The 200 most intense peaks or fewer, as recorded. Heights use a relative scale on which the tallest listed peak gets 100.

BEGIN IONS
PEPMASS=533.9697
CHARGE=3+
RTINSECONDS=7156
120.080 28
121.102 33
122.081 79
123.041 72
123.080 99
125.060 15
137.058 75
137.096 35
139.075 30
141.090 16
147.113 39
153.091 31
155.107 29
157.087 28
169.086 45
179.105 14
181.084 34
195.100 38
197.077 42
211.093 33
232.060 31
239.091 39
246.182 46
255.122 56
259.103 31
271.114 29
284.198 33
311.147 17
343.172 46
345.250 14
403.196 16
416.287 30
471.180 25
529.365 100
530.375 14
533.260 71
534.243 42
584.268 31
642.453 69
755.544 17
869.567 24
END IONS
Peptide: ETSGNLENLLLAVVK (confidence 0.99)
Modifications: none
Elemental formula: C70H122N18O24
Monoisotopic mass: 1598.8879 Da
Error: -0.4 ppm
Matched intensity: 29%
Backbone bonds with an ion: 8 of 14
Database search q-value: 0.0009
Taxon: Rattus norvegicus
Neutral mass: 1598.887 Da
Fragment matches: y1 at 147.113; y2 at 246.182; int(SGN) at 259.103; int(LAV) at 284.198; y3 at 345.250; y4 at 416.287; b5-H2O at 471.180; y5 at 529.365; b6-H2O at 584.268; y6 at 642.453; y7 at 755.544; y8 at 869.567

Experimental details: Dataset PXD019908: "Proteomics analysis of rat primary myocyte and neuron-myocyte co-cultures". The analysed material came from Rattus norvegicus. The sample: material: neonatal cardiomyocyte and sympathetic neuron co-culture cells; treatment: co-culture with sympathetic stellate neurons. Digestion enzyme: trypsin. Mass spectrometer used: Q Exactive.